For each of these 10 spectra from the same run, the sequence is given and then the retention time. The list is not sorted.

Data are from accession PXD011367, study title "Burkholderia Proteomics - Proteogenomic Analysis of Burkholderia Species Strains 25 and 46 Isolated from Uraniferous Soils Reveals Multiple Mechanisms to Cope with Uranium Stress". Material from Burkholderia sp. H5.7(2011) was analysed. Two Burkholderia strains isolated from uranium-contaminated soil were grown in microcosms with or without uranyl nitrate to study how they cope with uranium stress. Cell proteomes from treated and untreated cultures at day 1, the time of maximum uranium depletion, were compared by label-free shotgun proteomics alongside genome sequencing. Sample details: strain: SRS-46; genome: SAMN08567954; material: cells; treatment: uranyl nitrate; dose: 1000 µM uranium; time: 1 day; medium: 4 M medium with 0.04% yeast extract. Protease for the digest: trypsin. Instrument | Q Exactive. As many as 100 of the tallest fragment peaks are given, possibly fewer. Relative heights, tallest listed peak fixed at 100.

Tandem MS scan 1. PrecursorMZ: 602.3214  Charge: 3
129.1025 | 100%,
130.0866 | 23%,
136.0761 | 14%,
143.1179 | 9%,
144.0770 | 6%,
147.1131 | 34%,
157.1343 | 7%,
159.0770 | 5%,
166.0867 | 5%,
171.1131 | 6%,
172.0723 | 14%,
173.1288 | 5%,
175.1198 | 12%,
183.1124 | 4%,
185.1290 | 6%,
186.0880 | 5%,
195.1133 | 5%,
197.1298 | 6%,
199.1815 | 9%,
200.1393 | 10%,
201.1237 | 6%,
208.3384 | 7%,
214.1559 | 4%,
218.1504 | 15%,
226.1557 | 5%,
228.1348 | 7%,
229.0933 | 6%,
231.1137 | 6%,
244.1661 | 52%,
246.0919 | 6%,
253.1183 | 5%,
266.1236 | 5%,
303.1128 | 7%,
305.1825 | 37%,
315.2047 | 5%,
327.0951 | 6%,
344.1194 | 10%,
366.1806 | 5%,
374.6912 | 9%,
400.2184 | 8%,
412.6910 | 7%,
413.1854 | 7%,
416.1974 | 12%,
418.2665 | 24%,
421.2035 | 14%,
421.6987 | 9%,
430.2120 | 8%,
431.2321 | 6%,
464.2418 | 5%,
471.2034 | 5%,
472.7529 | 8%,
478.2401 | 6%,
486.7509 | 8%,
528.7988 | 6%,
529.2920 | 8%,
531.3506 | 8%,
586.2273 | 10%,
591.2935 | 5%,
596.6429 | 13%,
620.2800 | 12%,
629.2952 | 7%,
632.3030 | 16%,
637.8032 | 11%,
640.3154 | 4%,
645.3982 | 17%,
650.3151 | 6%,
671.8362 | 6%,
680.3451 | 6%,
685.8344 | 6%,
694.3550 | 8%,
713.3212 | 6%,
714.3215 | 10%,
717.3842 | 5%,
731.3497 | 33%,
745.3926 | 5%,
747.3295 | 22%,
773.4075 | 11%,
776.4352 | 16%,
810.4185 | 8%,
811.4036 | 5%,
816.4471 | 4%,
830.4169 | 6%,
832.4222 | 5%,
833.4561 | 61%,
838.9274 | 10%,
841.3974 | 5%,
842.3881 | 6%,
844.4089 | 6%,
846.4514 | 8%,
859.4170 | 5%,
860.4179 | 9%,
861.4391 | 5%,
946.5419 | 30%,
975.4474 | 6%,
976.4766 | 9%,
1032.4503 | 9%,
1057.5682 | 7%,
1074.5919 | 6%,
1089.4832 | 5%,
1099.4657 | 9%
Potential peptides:
* KMNNDKQLGMNIISAK, probability 0.99
Peak annotations:
* 147.11 = y1 +K
* 218.15 = y2 +A
* 305.18 = y3 +S
* 418.27 = y4 +I
* 531.35 = y5 +I
* 645.40 = y6 +N
* 776.44 = y7 +M
* 833.46 = y8 +G
* 946.54 = y9 +L
* 1074.59 = y10 +Q
* 773.41 = y14^2
* 838.93 = y15^2 +M
* 731.35 = b6
* 366.18 = b6^2
* 859.42 = b7 +Q
* 430.21 = b7^2
* 486.75 = b8^2 +L
* 637.80 = b11^2 +GMN
* 129.10 = y1-H2O
* 130.09 = y1-NH3
* 200.14 = y2-H2O
* 201.12 = y2-NH3
* 1057.57 = y10-NH3
* 528.80 = y10-H2O^2
* 529.29 = y10-NH3^2
* 830.42 = y15-NH3^2
* 471.20 = b4-NH3
* 586.23 = b5-NH3
* 714.32 = b6-NH3
* 841.40 = b7-H2O
* 842.39 = b7-NH3
* 421.20 = b7-H2O^2
* 421.70 = b7-NH3^2
* 478.24 = b8-NH3^2
* 629.30 = b11-NH3^2
* 685.83 = b12-NH3^2
* 596.64 = p-NH3^3
* 143.12 = int(LG-CO)
* 159.08 = int(SA)
* 171.11 = int(LG)
* 228.13 = int(NI)
* 229.09 = int(NN)
* 246.09 = int(MN)
* 303.11 = int(GMN)
* 344.12 = int(NND)
* 416.20 = int(LGMN)
tR = 31.9 min

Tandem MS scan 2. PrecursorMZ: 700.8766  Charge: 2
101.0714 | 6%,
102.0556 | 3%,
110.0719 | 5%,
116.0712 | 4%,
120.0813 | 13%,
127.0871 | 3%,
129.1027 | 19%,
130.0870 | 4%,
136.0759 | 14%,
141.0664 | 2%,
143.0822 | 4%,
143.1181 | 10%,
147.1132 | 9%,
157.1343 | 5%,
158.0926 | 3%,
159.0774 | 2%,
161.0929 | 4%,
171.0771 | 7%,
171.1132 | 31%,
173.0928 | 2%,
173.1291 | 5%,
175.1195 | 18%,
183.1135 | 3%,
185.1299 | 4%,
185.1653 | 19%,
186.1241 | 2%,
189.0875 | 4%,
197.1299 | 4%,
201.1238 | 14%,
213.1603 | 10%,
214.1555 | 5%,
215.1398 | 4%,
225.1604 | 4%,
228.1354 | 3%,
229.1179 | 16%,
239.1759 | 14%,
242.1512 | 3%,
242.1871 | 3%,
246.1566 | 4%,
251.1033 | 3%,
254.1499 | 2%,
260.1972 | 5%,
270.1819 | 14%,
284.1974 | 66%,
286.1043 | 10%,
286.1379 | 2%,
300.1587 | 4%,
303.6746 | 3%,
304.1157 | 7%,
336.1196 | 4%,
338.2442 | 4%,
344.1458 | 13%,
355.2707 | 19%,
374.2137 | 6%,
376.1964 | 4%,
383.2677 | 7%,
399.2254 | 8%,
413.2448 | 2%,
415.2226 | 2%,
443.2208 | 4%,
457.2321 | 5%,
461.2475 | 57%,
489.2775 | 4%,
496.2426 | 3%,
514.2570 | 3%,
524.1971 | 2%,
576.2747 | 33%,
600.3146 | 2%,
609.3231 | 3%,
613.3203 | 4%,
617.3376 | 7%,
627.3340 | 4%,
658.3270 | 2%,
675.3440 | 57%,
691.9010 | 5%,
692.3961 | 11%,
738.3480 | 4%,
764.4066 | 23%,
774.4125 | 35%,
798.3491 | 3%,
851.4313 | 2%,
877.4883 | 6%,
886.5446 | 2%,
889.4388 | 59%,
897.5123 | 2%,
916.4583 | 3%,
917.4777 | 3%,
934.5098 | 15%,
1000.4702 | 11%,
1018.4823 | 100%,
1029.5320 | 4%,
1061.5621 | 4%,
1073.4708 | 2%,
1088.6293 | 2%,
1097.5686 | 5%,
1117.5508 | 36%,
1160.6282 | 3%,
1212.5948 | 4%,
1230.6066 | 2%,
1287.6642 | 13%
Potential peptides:
* IGLVEDVVDSGAAR, probability 0.99
Peak annotations:
* 175.12 = y1 +R
* 246.16 = y2 +A
* 374.21 = y4 +GA
* 461.25 = y5 +S
* 576.27 = y6 +D
* 675.34 = y7 +V
* 774.41 = y8 +V
* 889.44 = y9 +D
* 1018.48 = y10 +E
* 1117.55 = y11 +V
* 1287.66 = y13 +GL
* 171.11 = b2 +IG
* 284.20 = b3 +L
* 383.27 = b4 +V
* 627.33 = b6 +ED
* 158.09 = y1-NH3
* 1000.47 = y10-H2O
* 609.32 = b6-H2O
* 143.12 = a2
* 355.27 = a4
* 143.08 = int(AA)
* 185.17 = int(LV-CO)
* 201.12 = int(VE-CO)
* 213.16 = int(LV)
* 229.12 = int(VE)
* 270.18 = int(GLV)
* 344.15 = int(VED)
* 399.23 = int(GLVE)
* 457.23 = int(LVED)
* 102.06 = imm(E)
tR = 40.7 min

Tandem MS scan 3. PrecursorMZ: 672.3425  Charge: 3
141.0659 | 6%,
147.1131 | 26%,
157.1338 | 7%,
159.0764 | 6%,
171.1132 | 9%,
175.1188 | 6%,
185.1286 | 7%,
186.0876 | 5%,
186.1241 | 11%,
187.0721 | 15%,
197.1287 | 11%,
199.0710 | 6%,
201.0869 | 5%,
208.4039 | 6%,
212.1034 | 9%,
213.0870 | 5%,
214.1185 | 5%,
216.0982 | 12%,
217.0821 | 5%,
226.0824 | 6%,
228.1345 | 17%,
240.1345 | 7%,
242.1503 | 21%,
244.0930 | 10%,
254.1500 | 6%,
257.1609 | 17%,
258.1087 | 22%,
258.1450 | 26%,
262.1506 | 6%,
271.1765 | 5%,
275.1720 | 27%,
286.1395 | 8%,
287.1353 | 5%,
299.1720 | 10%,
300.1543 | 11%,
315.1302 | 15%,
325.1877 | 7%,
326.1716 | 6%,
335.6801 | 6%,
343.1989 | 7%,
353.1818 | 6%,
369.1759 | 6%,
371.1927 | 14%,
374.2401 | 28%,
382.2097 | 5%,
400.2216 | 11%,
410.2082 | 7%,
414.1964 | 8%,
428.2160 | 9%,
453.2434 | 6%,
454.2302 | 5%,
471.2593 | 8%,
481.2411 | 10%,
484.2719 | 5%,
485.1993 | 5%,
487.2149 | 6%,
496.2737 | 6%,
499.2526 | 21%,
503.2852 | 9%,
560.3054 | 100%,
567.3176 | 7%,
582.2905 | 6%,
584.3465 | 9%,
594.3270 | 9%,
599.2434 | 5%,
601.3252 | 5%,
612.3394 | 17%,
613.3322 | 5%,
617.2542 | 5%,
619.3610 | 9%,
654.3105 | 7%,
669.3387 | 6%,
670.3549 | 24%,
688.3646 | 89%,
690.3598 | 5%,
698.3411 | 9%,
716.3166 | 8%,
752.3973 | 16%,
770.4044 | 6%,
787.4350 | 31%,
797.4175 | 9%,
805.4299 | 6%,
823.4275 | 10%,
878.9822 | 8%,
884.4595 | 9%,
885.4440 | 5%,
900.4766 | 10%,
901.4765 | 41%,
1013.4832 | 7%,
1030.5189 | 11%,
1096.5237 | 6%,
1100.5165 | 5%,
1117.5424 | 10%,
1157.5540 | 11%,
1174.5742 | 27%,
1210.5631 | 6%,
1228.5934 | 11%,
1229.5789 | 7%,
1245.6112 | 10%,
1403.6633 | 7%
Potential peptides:
* GALGEALGTAGSENVQGEVQK, probability 0.99
Peak annotations:
* 147.11 = y1 +K
* 275.17 = y2 +Q
* 374.24 = y3 +V
* 503.29 = y4 +E
* 560.31 = y5 +G
* 688.36 = y6 +Q
* 787.44 = y7 +V
* 901.48 = y8 +N
* 1030.52 = y9 +E
* 1117.54 = y10 +S
* 1174.57 = y11 +G
* 1245.61 = y12 +A
* 242.15 = b3 +GAL
* 299.17 = b4 +G
* 428.22 = b5 +E
* 499.25 = b6 +A
* 612.34 = b7 +L
* 770.40 = b9 +GT
* 1228.59 = b14
* 257.16 = y2-H2O
* 258.15 = y2-NH3
* 670.35 = y6-H2O
* 335.68 = y6-H2O^2
* 1013.48 = y9-NH3
* 1100.52 = y10-NH3
* 1157.55 = y11-NH3
* 410.21 = b5-H2O
* 481.24 = b6-H2O
* 594.33 = b7-H2O
* 752.40 = b9-H2O
* 823.43 = b10-H2O
* 1096.52 = b13-H2O
* 1210.56 = b14-H2O
* 271.18 = a4
* 400.22 = a5
* 471.26 = a6
* 141.07 = int(GT-H2O)
* 157.13 = int(AL-CO)
* 159.08 = int(GT)
* 171.11 = int(LG)
* 185.13 = int(AL)
* 186.09 = int(QG)
* 186.12 = int(NV-CO)
* 187.07 = int(GE)
* 199.07 = int(SE-H2O)
* 201.09 = int(EA)
* 214.12 = int(NV)
* 216.10 = int(AGS)
* 217.08 = int(SE)
* 226.08 = int(EN-H2O)
* 228.13 = int(VQ)
* 244.09 = int(EN)
* 258.11 = int(GEA)
* 286.14 = int(GEV)
* 287.14 = int(GTAG)
* 300.15 = int(LGE)
* 315.13 = int(QGE)
* 343.20 = int(ALGT)
* 371.19 = int(ALGE)
* 414.20 = int(VQGE)
tR = 36.0 min

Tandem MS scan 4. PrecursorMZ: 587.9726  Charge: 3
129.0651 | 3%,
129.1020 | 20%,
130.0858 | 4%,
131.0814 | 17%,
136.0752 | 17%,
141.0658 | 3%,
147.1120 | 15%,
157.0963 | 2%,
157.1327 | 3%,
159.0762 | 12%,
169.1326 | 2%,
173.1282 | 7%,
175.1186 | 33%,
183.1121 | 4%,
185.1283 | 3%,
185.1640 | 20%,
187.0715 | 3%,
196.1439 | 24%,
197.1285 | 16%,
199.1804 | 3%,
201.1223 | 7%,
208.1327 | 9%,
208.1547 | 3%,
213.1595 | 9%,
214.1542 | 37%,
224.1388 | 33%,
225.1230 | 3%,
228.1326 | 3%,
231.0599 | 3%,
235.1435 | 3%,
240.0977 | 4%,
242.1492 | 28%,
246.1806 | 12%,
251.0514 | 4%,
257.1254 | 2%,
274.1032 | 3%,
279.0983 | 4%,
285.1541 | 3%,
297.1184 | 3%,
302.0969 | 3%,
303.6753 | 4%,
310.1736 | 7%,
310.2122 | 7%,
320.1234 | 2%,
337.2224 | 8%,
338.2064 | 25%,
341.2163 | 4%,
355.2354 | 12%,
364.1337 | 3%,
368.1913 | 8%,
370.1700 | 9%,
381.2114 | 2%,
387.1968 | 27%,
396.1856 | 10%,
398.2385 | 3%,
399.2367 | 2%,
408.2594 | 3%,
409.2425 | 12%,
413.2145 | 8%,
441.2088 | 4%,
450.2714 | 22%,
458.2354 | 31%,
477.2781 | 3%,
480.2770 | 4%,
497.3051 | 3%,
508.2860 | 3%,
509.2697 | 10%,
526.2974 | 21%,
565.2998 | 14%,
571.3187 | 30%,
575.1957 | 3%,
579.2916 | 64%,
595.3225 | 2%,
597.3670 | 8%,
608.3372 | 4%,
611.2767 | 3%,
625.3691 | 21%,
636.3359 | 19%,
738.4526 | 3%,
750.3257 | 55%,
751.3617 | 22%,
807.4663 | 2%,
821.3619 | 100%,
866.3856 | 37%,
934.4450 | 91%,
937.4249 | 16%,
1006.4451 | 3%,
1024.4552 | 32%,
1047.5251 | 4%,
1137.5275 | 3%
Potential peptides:
* LVQQGVISADDADGFVK, probability 0.98
Peak annotations:
* 147.11 = y1 +K
* 246.18 = y2 +V
* 197.13 = y3^2 +F
* 450.27 = y4 +G
* 565.30 = y5 +D
* 636.34 = y6 +A
* 751.36 = y7 +D
* 866.39 = y8 +D
* 937.42 = y9 +A
* 1024.46 = y10 +S
* 1137.53 = y11 +I
* 213.16 = b2 +LV
* 341.22 = b3 +Q
* 526.30 = b5 +QG
* 625.37 = b6 +V
* 738.45 = b7 +I
* 129.10 = y1-H2O
* 130.09 = y1-NH3
* 1006.45 = y10-H2O
* 508.29 = b5-H2O
* 509.27 = b5-NH3
* 608.34 = b6-NH3
* 807.47 = b8-H2O
* 185.16 = a2
* 597.37 = a6
* 274.10 = int(SAD)
* 285.15 = int(QGV)
* 302.10 = int(ADD)
* 320.12 = int(DGF)
* 398.24 = int(QGVI)
* 413.21 = int(VQQG)
tR = 40.1 min

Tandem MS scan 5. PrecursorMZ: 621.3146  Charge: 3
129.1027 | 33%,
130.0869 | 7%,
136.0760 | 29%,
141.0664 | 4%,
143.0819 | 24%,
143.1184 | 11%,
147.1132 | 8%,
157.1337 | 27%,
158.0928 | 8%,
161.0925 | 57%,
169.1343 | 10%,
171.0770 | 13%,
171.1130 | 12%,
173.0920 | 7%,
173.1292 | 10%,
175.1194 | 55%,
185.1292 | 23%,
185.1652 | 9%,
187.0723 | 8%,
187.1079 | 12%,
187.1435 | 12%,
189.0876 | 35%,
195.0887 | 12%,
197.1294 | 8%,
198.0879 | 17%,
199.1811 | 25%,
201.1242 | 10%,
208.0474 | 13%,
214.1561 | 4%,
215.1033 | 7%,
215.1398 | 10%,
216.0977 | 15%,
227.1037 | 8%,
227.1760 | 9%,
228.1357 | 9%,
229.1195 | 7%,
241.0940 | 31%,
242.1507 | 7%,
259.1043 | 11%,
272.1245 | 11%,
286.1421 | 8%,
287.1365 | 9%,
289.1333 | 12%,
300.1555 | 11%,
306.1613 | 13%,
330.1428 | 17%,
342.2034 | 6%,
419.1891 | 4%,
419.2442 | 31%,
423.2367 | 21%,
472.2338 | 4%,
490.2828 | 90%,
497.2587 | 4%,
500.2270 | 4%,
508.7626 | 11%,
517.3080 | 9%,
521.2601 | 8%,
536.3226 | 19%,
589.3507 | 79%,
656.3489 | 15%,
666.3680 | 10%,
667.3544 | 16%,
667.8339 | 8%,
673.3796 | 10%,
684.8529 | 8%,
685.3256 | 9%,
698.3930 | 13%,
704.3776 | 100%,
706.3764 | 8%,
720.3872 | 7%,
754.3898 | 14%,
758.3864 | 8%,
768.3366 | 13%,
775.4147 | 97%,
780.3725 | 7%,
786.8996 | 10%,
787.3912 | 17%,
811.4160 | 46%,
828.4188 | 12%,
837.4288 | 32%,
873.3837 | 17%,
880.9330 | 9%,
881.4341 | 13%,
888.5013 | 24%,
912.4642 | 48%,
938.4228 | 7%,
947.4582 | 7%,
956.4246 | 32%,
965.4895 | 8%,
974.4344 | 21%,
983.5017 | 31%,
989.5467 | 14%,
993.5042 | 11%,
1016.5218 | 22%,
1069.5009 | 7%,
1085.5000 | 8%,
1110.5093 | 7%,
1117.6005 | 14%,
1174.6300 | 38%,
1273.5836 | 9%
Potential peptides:
* TSTGFGHGGATLADVALMR, probability 0.99
Peak annotations:
* 175.12 = y1 +R
* 306.16 = y2 +M
* 419.24 = y3 +L
* 490.28 = y4 +A
* 589.35 = y5 +V
* 704.38 = y6 +D
* 775.41 = y7 +A
* 888.50 = y8 +L
* 989.55 = y9 +T
* 1117.60 = y11 +GA
* 1174.63 = y12 +G
* 656.35 = y13^2 +H
* 684.85 = y14^2 +G
* 758.39 = y15^2 +F
* 786.90 = y16^2 +G
* 837.43 = y17^2 +T
* 880.93 = y18^2 +S
* 189.09 = b2 +TS
* 873.38 = b10
* 974.43 = b11 +T
* 1273.58 = b14 +LAD
* 158.09 = y1-NH3
* 289.13 = y2-NH3
* 828.42 = y17-H2O^2
* 171.08 = b2-H2O
* 272.12 = b3-H2O
* 956.42 = b11-H2O
* 1069.50 = b12-H2O
* 161.09 = a2
* 143.12 = int(VA-CO)
* 157.13 = int(LA-CO)
* 171.11 = int(VA)
* 173.09 = int(AT)
* 185.13 = int(LA)
* 187.07 = int(AD)
* 187.11 = int(DV-CO)
* 187.14 = int(TL-CO)
* 195.09 = int(GH)
* 197.13 = int(TL-H2O)
* 215.10 = int(DV)
* 215.14 = int(TL)
* 286.14 = int(ADV)
* 287.14 = int(GGAT)
* 300.16 = int(LAD)
* 881.43 = y18^2+i
tR = 40.9 min

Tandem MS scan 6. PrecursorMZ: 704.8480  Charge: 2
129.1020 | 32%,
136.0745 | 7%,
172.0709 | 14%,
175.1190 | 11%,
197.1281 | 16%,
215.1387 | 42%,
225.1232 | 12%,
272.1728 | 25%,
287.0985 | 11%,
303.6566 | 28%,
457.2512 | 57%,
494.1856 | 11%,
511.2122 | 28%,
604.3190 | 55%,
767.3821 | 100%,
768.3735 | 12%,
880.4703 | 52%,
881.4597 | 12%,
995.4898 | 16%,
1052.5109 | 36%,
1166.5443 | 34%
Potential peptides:
* ELNGDIYFGQPR, probability 0.99
Peak annotations:
* 175.12 = y1 +R
* 272.17 = y2 +P
* 457.25 = y4 +GQ
* 604.32 = y5 +F
* 767.38 = y6 +Y
* 880.47 = y7 +I
* 995.49 = y8 +D
* 1052.51 = y9 +G
* 1166.54 = y10 +N
* 225.12 = b2-H2O
* 511.21 = b5-H2O
* 215.14 = a2
* 172.07 = int(NG)
* 287.10 = int(NGD)
* 136.07 = imm(Y)
tR = 39.2 min

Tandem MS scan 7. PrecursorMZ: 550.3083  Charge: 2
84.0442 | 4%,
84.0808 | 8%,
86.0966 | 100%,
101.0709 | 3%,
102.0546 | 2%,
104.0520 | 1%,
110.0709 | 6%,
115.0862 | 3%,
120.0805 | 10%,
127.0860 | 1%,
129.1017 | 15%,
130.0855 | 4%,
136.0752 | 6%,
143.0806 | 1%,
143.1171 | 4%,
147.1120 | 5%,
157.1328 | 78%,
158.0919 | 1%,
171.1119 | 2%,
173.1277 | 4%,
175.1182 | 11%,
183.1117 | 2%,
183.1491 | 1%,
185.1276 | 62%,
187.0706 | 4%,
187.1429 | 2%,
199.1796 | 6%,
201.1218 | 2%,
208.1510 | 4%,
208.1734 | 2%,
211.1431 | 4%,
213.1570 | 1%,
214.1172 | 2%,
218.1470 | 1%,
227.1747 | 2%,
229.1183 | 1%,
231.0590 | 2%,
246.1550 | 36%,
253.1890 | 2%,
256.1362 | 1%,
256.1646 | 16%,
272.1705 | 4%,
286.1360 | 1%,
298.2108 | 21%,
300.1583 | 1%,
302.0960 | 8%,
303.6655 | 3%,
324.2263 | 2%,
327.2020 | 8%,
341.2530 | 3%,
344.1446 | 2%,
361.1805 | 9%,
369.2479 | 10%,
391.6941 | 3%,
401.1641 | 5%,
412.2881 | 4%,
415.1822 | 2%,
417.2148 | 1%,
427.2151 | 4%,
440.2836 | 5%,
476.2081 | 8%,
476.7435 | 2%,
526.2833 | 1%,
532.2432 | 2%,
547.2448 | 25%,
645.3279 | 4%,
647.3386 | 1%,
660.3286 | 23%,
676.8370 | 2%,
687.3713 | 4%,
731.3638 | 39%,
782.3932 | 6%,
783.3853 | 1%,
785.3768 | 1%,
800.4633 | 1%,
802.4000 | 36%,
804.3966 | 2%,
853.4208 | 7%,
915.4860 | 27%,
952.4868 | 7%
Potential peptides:
* AILAALADDAR, probability 0.99
Peak annotations:
* 175.12 = y1 +R
* 246.16 = y2 +A
* 361.18 = y3 +D
* 476.21 = y4 +D
* 547.24 = y5 +A
* 660.33 = y6 +L
* 731.36 = y7 +A
* 802.40 = y8 +A
* 915.49 = y9 +L
* 185.13 = b2 +AI
* 298.21 = b3 +L
* 369.25 = b4 +A
* 440.28 = b5 +A
* 158.09 = y1-NH3
* 785.38 = y8-NH3
* 157.13 = a2
* 341.25 = a4
* 412.29 = a5
* 115.09 = int(AA-CO)
* 143.08 = int(AA)
* 187.07 = int(AD)
* 199.18 = int(IL-CO)
* 227.17 = int(IL)
* 231.06 = int(DD)
* 256.16 = int(LAA)
* 302.10 = int(ADD)
* 327.20 = int(AALA)
* 415.18 = int(LADD)
* 86.10 = imm(L/I)
tR = 39.2 min

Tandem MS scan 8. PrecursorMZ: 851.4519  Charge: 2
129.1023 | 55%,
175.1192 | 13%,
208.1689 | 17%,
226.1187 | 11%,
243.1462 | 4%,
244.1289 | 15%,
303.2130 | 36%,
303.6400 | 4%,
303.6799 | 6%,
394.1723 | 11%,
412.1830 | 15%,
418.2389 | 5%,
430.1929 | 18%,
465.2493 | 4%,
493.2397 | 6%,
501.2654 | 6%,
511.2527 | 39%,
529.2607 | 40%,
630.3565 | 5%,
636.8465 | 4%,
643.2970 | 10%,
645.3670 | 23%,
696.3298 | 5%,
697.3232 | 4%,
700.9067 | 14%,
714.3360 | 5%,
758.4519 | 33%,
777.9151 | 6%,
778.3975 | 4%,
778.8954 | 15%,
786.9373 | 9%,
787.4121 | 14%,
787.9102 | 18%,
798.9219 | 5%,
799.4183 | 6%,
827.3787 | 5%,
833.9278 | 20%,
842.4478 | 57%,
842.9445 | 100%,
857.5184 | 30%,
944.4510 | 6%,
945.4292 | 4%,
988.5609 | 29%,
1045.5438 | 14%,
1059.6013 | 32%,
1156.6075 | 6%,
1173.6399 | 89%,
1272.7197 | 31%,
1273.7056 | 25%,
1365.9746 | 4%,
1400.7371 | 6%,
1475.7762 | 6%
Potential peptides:
* EGDKVNAMVINIDRK, probability 0.99
Peak annotations:
* 303.21 = y2 +RK
* 418.24 = y3 +D
* 645.37 = y5 +NI
* 758.45 = y6 +I
* 857.52 = y7 +V
* 988.56 = y8 +M
* 1059.60 = y9 +A
* 1173.64 = y10 +N
* 1272.72 = y11 +V
* 700.91 = y12^2 +K
* 786.94 = y14^2 +GD
* 430.19 = b4
* 529.26 = b5 +V
* 643.30 = b6 +N
* 714.34 = b7 +A
* 944.45 = b9 +MV
* 778.40 = b14^2
* 129.10 = y1-H2O
* 1156.61 = y10-NH3
* 777.92 = y14-H2O^2
* 412.18 = b4-H2O
* 511.25 = b5-H2O
* 696.33 = b7-H2O
* 827.38 = b8-H2O
* 501.27 = a5
* 842.45 = p-H2O^2
* 842.94 = p-NH3^2
* 244.13 = int(DK)
tR = 32.3 min

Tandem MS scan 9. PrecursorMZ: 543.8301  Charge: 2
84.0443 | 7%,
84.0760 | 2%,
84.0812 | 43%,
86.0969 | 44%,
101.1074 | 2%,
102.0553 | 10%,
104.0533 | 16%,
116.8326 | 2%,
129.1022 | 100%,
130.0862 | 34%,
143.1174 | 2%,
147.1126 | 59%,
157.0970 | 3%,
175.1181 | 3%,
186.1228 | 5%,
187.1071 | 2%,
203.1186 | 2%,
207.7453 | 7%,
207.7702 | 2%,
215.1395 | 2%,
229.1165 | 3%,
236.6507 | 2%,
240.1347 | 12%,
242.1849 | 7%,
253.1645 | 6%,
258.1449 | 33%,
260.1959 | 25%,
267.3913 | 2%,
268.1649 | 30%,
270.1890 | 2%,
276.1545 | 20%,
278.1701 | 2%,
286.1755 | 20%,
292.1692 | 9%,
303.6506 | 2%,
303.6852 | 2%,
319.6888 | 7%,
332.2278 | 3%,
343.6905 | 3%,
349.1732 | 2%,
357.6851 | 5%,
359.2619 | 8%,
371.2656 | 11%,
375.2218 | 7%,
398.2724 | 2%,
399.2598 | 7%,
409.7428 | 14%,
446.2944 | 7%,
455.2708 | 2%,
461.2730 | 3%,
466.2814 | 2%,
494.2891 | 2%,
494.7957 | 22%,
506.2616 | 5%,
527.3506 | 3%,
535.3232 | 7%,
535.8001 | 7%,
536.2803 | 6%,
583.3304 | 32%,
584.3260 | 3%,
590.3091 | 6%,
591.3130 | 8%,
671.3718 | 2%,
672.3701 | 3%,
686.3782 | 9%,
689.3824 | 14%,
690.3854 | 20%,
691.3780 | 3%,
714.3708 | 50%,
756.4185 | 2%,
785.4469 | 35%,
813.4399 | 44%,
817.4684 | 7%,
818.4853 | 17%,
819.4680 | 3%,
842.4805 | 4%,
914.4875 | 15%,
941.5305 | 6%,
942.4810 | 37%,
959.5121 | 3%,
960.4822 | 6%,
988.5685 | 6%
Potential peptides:
* VGIKVEEGKK, probability 0.99
Peak annotations:
* 147.11 = y1 +K
* 332.23 = y3 +GK
* 461.27 = y4 +E
* 590.31 = y5 +E
* 689.38 = y6 +V
* 817.47 = y7 +K
* 494.29 = y9^2 +GI
* 157.10 = b2 +VG
* 398.27 = b4 +IK
* 130.09 = y1-NH3
* 671.37 = y6-H2O
* 129.10 = a2
* 242.18 = a3
* 535.32 = p-NH3^2
* 84.04 = imm(E-H2O)
* 84.08 = imm(K-NH3)
* 86.10 = imm(L/I)
* 101.11 = imm(K)
* 102.06 = imm(E)
Likely also present: IRNAQMVEK (2+, m/z 544.80): b2 270.19, y2 276.15, y3 375.22, b4 455.27, y4 506.26, b5 583.33, b6 714.37, b7 813.44, b8 942.48
tR = 20.4 min

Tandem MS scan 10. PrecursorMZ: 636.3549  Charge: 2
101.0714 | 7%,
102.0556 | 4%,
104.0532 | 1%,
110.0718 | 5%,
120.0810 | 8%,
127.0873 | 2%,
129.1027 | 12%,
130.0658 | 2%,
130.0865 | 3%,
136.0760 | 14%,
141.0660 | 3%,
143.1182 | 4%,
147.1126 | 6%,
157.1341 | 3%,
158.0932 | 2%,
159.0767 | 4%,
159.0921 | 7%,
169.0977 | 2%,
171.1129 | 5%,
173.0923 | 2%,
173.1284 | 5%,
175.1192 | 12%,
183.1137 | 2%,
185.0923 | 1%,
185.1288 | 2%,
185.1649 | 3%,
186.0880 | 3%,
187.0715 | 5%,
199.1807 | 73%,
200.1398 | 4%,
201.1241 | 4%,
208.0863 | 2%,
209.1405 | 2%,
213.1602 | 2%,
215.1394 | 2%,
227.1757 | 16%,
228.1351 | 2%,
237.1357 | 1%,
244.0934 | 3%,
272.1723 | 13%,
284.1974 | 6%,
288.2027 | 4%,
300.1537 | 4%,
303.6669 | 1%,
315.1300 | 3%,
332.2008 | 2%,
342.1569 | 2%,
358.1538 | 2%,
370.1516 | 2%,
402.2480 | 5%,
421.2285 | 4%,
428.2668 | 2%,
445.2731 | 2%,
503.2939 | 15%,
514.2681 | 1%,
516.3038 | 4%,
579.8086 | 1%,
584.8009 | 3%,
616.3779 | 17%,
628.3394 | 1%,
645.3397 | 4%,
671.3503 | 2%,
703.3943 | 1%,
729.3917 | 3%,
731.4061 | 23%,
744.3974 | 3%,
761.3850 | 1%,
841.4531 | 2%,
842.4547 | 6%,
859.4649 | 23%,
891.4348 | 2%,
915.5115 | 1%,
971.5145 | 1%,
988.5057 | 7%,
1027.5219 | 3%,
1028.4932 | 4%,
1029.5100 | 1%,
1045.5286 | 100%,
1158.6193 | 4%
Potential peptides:
* LIGEQDLTNIR, probability 0.99
Peak annotations:
* 175.12 = y1 +R
* 288.20 = y2 +I
* 402.25 = y3 +N
* 503.29 = y4 +T
* 616.38 = y5 +L
* 731.41 = y6 +D
* 859.46 = y7 +Q
* 988.51 = y8 +E
* 1045.53 = y9 +G
* 1158.62 = y10 +I
* 579.81 = y10^2
* 227.18 = b2 +LI
* 284.20 = b3 +G
* 158.09 = y1-NH3
* 841.45 = y7-H2O
* 421.23 = y7-H2O^2
* 1027.52 = y9-H2O
* 1028.49 = y9-NH3
* 514.27 = y9-H2O^2
* 199.18 = a2
* 143.12 = int(IG-CO)
* 159.08 = int(GE-CO)
* 171.11 = int(IG)
* 187.07 = int(GE)
* 200.14 = int(NI-CO)
* 215.14 = int(LT)
* 228.14 = int(NI)
* 244.09 = int(QD)
* 300.15 = int(IGE)
* 315.13 = int(GEQ)
* 101.07 = imm(Q)
* 102.06 = imm(E)
tR = 37.4 min